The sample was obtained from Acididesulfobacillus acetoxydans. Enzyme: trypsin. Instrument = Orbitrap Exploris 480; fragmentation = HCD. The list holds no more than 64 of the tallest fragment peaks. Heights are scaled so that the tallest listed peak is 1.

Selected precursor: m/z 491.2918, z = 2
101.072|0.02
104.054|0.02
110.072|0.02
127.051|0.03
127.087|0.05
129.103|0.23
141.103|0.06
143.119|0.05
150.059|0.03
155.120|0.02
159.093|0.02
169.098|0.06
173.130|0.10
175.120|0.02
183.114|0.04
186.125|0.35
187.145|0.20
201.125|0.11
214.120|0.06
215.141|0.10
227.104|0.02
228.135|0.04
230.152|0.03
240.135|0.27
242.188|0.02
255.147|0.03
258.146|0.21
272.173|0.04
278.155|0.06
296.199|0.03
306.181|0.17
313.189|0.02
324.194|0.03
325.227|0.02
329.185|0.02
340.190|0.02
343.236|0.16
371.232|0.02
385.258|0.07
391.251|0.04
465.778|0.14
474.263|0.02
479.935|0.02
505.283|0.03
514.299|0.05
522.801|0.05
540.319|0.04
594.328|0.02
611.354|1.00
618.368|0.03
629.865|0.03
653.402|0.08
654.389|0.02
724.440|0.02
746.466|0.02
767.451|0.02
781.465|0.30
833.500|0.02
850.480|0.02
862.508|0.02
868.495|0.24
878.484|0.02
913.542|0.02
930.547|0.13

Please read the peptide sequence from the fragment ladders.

The precursor ion at m/z 491.2918 carries charge 2+, so its neutral mass is 980.569 Da.

From a start of water plus a proton (19.018), the y ions read from the C-terminal end:
y1 175.120: +156.102 = R
y2 272.173: +97.053 = P
y3 385.258: +113.085 = L/I
y4 514.299: +129.041 = E
y5 611.354: +97.055 = P
y6 724.440: +113.086 = L/I
y7 781.465: +57.025 = G
y8 868.495: +87.030 = S
MH+ - last y ion: 113.08 = L/I

b ladder from the N-terminus, baseline proton = 1.007:
b2 201.125: +200.118 = a gap that fits L/I + S, or T + V (order open)
b3 258.146: +57.021 = G
b4 371.232: +113.086 = L/I

The peptide that matches is LSGLPELPR, with a calculated mass of 980.565 Da. The masses do not tell L from I, so that choice is not read from the ladders.

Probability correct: 99%
Fragment ions: 175.12 [y1+]; 272.17 [y2+]; 385.26 [y3+]; 514.30 [y4+]; 611.35 [y5+]; 306.18 [y5++]; 724.44 [y6+]; 781.47 [y7+]; 868.50 [y8+]; 201.13 [b2+]; 258.15 [b3+]; 371.23 [b4+]; 255.15 [y2-NH3+]; 594.33 [y5-NH3+]; 850.48 [y8-H2O+]; 183.11 [b2-H2O+]; 240.14 [b3-H2O+]; 173.13 [a2+]; 230.15 [a3+]; 343.24 [a4+]; 227.10 [internal-PE]; 340.19 [internal-LPE]
Another precursor seems to contribute: NVTLNPSKLNLKM, charge 3, m/z 491.29; its peaks: 150.06 [y1+]; 214.12 [b2+]; 278.16 [y2+]; 505.28 [y4+]; 618.37 [y5+]; 746.47 [y6+]; 833.50 [y7+]; 930.55 [y8+]